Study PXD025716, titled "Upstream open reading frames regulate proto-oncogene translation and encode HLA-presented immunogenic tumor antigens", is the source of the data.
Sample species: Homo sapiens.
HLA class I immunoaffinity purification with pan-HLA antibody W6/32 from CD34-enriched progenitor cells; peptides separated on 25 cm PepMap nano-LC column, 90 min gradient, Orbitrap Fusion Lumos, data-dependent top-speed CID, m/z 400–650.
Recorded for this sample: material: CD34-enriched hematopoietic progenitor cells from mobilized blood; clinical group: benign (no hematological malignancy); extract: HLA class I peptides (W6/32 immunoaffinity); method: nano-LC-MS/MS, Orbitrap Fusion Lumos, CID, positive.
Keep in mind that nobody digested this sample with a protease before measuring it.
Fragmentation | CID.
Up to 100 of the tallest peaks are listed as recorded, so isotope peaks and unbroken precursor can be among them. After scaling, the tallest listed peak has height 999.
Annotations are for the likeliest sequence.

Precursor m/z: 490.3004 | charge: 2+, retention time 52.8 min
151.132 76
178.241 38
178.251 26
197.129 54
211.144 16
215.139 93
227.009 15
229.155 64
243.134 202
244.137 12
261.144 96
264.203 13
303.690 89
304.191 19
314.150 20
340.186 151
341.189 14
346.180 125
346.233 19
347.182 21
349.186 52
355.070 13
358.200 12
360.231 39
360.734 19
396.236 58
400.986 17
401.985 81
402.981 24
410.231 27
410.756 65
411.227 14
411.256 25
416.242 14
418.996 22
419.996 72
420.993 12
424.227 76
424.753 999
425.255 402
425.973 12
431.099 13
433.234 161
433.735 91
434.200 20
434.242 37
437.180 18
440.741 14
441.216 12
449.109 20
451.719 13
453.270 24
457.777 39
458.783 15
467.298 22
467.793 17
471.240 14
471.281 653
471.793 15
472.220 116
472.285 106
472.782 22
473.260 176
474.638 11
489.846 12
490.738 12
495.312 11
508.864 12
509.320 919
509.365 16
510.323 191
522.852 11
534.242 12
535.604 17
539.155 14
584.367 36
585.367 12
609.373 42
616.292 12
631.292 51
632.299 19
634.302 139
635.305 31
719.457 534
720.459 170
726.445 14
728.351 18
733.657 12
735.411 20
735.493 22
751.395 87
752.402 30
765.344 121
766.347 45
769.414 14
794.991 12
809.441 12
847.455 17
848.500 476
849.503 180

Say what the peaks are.
261.144 is y2 +EI; 471.281 is y4 +PI; 584.367 is y5 +I; 726.445 is y7 +AA; 396.236 is b4; 509.320 is b5 +I; 303.690 is b6²⁺ +P; 719.457 is b7 +I; 360.231 is b7²⁺; 848.500 is b8 +E; 424.753 is b8²⁺; 243.134 is y2-H2O; 453.270 is y4-H2O; 416.242 is b8-NH3²⁺; 211.144 is internal IP; 340.186 is internal PIE; 244.137 is y2-H2O 13C; 304.191 is b6²⁺ 13C; 341.189 is internal PIE 13C; 360.734 is b7²⁺ 13C; 425.255 is b8²⁺ 13C; 472.285 is y4 13C; 510.323 is b5 13C; 585.367 is y5 13C; 720.459 is b7 13C; 849.503 is b8 13C

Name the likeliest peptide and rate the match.
RPAAIPIEI 99%